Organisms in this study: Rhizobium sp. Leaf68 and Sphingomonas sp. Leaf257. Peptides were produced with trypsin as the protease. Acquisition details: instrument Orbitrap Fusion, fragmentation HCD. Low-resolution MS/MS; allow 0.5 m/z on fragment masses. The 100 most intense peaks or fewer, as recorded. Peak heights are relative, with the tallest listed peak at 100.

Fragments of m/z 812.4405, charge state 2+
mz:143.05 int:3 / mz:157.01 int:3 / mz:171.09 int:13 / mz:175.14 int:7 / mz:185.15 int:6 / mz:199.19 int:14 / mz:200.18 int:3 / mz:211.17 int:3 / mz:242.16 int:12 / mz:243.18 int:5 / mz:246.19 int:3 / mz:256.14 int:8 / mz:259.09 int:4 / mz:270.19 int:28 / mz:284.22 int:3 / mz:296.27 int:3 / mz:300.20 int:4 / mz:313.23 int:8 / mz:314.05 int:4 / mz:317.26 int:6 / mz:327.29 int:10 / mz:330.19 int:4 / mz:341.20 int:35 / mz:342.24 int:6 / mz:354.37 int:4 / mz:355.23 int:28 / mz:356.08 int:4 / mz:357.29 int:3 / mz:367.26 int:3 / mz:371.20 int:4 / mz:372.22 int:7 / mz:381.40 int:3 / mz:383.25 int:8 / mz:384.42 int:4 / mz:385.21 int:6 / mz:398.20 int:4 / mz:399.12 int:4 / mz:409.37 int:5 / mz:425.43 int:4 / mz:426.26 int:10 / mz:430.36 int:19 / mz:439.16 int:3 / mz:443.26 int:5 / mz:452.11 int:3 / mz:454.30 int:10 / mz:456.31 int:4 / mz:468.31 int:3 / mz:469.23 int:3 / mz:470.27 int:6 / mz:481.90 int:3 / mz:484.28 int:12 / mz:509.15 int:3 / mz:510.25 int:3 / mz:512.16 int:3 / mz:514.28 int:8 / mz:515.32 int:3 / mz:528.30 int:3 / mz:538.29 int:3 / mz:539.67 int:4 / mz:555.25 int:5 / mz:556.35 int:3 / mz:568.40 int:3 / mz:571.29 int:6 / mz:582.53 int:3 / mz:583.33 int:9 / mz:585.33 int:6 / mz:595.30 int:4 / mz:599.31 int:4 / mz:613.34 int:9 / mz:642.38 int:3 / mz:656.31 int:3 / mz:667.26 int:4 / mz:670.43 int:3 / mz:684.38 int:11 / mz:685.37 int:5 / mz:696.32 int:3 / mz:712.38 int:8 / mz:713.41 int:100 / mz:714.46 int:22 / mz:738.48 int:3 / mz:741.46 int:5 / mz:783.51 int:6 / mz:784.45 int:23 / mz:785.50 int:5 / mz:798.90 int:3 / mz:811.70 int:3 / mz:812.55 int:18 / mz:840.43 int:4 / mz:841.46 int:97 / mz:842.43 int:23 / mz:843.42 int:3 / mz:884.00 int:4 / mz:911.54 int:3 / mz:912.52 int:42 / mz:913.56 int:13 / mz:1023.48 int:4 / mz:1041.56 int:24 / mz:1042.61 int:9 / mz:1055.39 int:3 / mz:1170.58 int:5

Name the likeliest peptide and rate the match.
VVAALEEAGAPADLAAR (99%)

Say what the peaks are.
171.09 → a2
175.14 → y1
199.19 → b2
242.16 → a3
246.19 → y2
270.19 → b3
300.20 → y3-NH3
313.23 → a4
317.26 → y3
341.20 → b4
426.26 → a5
430.36 → y4
454.30 → b5
528.30 → y5-NH3
583.33 → b6
599.31 → y6-NH3
684.38 → a7
712.38 → b7
713.41 → y7
714.46 → y7 iso1
783.51 → b8
784.45 → y8
785.50 → y8 iso1
840.43 → b9
841.46 → y9
842.43 → y9 iso1
911.54 → b10
912.52 → y10
913.56 → y10 iso1
1041.56 → y11
1042.61 → y11 iso1
1170.58 → y12